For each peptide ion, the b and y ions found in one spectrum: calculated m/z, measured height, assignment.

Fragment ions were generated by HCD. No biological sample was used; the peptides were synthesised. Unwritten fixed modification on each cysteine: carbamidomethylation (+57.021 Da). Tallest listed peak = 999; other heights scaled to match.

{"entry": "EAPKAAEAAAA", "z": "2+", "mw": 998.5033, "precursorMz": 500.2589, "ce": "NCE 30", "mz_values": [161.092,201.087,232.129,249.140,284.658,303.166,349.179,384.698,400.219,420.217,426.235,455.735,497.272,568.309,697.352,768.389,799.431,839.426,910.463], "intensity_values": [999,190,70,20,50,20,10,260,90,210,20,20,140,549,100,500,150,689,50], "ann": ["y2","b2","y3","b5²⁺","b6²⁺","y4","b7²⁺","b8²⁺","y9²⁺","b9²⁺","b4","b10²⁺","b5","b6","b7","b8","y9","b9","b10"]}

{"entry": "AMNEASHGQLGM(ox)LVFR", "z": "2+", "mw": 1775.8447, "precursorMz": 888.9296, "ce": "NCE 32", "mz_values": [175.119,203.085,317.128,322.187,421.256,446.170,534.340,587.313,630.830,666.348,738.397,741.298,787.891,798.320,851.481,853.411,926.378,979.539,1036.561,1039.463,1173.620,1260.652], "intensity_values": [714,238,333,500,333,333,238,476,262,500,428,333,380,285,428,214,333,285,999,262,309,380], "ann": ["y1","b2","b3","y2","y3","b4","y4","y10²⁺","y11²⁺","y12²⁺","y6","b7","y14²⁺","b8","y7","y15²⁺","b9","y8","y9","b10","y10","y11"]}

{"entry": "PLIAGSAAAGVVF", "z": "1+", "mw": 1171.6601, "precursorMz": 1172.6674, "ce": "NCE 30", "mz_values": [211.144,324.228,395.265,452.287,539.319,610.356,681.393,752.430,809.452,908.520,1007.588], "intensity_values": [480,390,539,330,430,829,999,839,999,989,310], "ann": ["b2","b3","b4","b5","b6","b7","b8","b9","b10","b11","b12"]}

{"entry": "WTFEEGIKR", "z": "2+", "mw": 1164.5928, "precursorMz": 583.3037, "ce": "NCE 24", "mz_values": [175.119,288.134,303.214,439.740,473.319,490.264,564.245,602.362,693.288,731.405,863.393,878.473,979.521,991.488], "intensity_values": [100,340,30,330,150,280,60,180,20,280,20,999,290,30], "ann": ["y1","b2","y2","y7²⁺","y4","y8²⁺","b4","y5","b5","y6","b7","y7","y8","b8"]}

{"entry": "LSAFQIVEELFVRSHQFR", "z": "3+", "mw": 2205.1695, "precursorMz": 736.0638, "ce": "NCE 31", "mz_values": [175.119,201.123,272.160,419.229,465.257,538.791,547.287,587.305,595.333,659.854,660.372,674.337,724.376,773.910,810.443,830.438,894.481,968.015,1003.534,1017.525,1047.050], "intensity_values": [60,160,100,50,10,60,80,10,90,140,110,10,380,989,10,999,819,480,440,10,390], "ann": ["y1","b2","b3","b4","y7²⁺","y8²⁺","b5","y4","y9²⁺","y10²⁺","b6","y5","y11²⁺","y12²⁺","b14²⁺","y6","y14²⁺","y15²⁺","y16²⁺","b9","y17²⁺"]}